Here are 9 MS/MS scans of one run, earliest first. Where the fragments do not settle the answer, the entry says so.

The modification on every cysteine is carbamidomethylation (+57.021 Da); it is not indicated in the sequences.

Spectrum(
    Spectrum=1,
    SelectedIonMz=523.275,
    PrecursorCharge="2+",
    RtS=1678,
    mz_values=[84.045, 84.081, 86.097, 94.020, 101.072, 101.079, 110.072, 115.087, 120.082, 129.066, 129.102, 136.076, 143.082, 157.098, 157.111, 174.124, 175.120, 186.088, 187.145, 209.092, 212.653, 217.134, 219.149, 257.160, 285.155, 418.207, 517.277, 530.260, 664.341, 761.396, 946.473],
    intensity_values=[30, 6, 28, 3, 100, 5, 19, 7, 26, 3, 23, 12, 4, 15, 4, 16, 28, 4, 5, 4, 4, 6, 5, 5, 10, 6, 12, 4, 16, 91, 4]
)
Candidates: not identified

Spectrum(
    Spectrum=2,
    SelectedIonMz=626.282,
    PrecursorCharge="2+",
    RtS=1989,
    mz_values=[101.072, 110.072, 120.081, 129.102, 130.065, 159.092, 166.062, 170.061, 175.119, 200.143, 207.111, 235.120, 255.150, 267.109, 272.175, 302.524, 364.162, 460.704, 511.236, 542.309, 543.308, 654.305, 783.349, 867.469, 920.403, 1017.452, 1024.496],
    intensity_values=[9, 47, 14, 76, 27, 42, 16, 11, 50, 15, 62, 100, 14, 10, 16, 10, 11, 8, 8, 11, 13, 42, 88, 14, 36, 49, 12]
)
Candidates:
* SFPHEFSGGMR	0.90
Share of listed intensity explained: 64%
Labelled peaks: 175.119 -> y1+ | 654.305 -> y6+ | 783.349 -> y7+ | 920.403 -> y8+ | 460.704 -> y8++ | 1017.452 -> y9+ | 364.162 -> b6-H2O++ | 207.111 -> a2+ | 235.120 -> int. PH | 267.109 -> int. HE | 110.072 -> immonium H | 120.081 -> immonium F

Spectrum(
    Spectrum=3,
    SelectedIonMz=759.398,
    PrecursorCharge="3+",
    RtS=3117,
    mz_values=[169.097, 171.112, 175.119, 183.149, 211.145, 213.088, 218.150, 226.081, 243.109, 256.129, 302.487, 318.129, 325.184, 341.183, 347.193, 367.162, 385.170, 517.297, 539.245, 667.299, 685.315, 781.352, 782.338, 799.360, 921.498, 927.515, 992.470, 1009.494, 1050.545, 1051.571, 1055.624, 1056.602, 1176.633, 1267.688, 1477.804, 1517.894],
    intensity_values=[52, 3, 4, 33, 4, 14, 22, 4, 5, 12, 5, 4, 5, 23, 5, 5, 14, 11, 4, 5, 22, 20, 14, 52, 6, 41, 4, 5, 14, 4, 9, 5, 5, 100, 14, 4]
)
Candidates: unidentified

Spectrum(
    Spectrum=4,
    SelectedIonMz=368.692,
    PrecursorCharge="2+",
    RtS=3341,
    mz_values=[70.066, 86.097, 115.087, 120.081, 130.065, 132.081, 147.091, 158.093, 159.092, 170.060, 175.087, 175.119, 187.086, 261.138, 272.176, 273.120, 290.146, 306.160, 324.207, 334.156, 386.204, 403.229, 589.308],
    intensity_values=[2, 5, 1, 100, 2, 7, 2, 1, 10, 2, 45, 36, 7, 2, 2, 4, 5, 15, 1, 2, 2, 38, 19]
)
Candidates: none found

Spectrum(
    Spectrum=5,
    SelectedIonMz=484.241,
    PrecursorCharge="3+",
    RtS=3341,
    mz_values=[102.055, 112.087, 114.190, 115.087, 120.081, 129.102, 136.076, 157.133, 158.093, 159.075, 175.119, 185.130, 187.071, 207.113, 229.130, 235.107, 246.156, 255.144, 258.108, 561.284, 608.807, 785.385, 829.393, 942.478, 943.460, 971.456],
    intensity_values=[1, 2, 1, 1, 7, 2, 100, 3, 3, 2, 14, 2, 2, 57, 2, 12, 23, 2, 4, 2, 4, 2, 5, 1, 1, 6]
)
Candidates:
* AYADALERWEAR	0.85
Share of listed intensity explained: 91%
Labelled peaks: 175.119 -> y1+ | 246.156 -> y2+ | 561.284 -> y4+ | 608.807 -> y10++ | 235.107 -> b2+ | 158.093 -> y1-NH3+ | 229.130 -> y2-NH3+ | 829.393 -> y6-NH3+ | 942.478 -> y7-NH3+ | 207.113 -> a2+ | 157.133 -> int. AL-CO | 159.075 -> int. AD-CO | 185.130 -> int. AL | 187.071 -> int. AD | 258.108 -> int. ADA | 102.055 -> immonium E | 112.087 -> immonium R-NH3 | 136.076 -> immonium Y

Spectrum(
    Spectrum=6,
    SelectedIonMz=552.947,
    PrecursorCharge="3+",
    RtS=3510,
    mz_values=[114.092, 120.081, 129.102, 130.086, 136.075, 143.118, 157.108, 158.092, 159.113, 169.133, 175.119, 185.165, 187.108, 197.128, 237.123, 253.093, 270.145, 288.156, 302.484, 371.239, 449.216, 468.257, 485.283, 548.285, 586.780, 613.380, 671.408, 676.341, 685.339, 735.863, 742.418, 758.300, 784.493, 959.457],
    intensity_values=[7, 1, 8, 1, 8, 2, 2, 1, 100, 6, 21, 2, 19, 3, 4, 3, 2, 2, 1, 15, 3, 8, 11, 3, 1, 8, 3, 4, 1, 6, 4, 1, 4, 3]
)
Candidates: unknown
Part of the spectrum fits: HDPVVQPVLGSGPILK (3+), giving 253.093 -> b2+ | 449.216 -> b4+ | 548.285 -> b5+ | 671.408 -> y7+ | 676.341 -> b6+ | 784.493 -> y8+

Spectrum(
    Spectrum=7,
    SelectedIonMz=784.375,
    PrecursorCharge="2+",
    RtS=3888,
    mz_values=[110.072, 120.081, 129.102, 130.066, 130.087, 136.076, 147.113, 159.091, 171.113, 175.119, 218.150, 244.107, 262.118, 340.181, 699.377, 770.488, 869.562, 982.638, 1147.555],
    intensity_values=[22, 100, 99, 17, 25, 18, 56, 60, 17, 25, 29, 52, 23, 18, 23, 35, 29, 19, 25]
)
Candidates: no reliable match

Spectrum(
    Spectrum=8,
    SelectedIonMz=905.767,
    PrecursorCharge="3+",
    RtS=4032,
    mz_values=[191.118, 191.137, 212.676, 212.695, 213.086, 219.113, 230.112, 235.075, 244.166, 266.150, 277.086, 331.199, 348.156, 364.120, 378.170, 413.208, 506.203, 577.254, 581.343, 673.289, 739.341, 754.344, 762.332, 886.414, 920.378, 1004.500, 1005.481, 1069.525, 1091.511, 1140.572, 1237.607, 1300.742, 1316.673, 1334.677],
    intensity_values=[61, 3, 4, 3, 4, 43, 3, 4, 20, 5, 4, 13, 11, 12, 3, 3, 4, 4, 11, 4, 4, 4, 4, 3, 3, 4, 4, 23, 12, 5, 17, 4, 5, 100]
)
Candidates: unidentified
Part of the spectrum fits: AFETGAGGAAASM(+15.99)ELPPAPEFDHISPK (3+), giving 219.113 -> b2+ | 244.166 -> y2+ | 331.199 -> y3+ | 348.156 -> b3+ | 581.343 -> y5+ | 1069.525 -> y9+ | 1140.572 -> y10+ | 1334.677 -> y12+

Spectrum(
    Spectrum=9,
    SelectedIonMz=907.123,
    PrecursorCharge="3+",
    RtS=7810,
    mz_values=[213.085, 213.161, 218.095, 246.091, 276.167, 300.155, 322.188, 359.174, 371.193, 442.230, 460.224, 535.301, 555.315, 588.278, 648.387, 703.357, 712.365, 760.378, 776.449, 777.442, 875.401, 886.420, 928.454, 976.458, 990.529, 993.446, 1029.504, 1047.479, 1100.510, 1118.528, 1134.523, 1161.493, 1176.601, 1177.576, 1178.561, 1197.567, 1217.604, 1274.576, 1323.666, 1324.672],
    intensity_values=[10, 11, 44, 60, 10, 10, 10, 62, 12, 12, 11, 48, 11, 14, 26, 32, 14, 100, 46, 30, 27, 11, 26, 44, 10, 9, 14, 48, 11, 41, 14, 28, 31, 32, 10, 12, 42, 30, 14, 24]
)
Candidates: unknown
Part of the spectrum fits: NMITGAAQM(+15.99)DGAILVVAATDGPMAQTR (3+), giving 246.091 -> b2+ | 276.167 -> y2+ | 359.174 -> b3+ | 460.224 -> b4+ | 588.278 -> b6+ | 703.357 -> y6+ | 760.378 -> y7+ | 875.401 -> y8+ | 976.458 -> y9+ | 1118.528 -> y11+

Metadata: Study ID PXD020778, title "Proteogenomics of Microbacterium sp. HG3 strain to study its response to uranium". The sample under study is from Microbacterium sp. Sample details: strain: HG3. Proteins were cut into peptides with trypsin. The mass spectrometer used for acquisition was Q Exactive HF.